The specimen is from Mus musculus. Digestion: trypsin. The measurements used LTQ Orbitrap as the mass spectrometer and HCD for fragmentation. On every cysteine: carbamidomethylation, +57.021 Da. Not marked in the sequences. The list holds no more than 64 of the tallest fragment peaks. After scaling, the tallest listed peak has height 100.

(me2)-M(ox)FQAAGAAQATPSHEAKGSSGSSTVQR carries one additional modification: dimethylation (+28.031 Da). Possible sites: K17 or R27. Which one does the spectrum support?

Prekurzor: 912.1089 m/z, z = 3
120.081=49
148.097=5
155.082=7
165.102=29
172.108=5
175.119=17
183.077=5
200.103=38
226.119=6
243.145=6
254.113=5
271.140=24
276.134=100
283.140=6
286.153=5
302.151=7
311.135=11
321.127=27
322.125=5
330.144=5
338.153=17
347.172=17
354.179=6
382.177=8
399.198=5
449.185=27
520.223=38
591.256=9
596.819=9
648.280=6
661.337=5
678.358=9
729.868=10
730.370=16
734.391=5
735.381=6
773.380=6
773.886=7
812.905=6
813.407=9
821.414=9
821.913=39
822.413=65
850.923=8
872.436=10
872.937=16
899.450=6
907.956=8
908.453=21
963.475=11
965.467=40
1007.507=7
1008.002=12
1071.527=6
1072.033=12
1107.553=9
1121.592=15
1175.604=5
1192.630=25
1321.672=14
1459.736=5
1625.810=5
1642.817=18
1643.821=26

The modification is placed on K17, which gives (me2)-M(ox)FQAAGAAQATPSHEAK(me2)GSSGSSTVQR. When tested against y1 at 175.119, y9 at 908.453 and y10 at 965.467, the placement at K17 holds and the placement at R27 does not.

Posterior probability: 90%
Marked peaks: 120.08 (immonium F), 175.12 (y1), 200.10 (internal AAG), 243.15 (y4-18^2), 271.14 (internal QAA), 286.15 (y2-17), 347.17 (internal FQA), 596.82 (y12^2), 661.34 (y13^2), 678.36 (internal PSHEAK(me2)), 729.87 (y14^2), 730.37 (y14^2 M+1), 773.38 (y15^2), 773.89 (y15^2 M+1), 812.91 (y16-18^2), 813.41 (y16-18^2 M+1), 821.41 (y8), 821.91 (y16^2), 822.41 (y16^2 M+1), 872.44 (y17^2), 872.94 (y17^2 M+1), 899.45 (y18-17^2), 907.96 (y18^2), 908.45 (y9), 963.48 (y19-17^2), 965.47 (y10), 1007.51 (y20^2), 1008.00 (y20^2 M+1), 1071.53 (y22^2), 1072.03 (y22^2 M+1), 1121.59 (y11), 1175.60 (y12-17), 1192.63 (y12), 1321.67 (y13), 1642.82 (y16), 1643.82 (y16 M+1)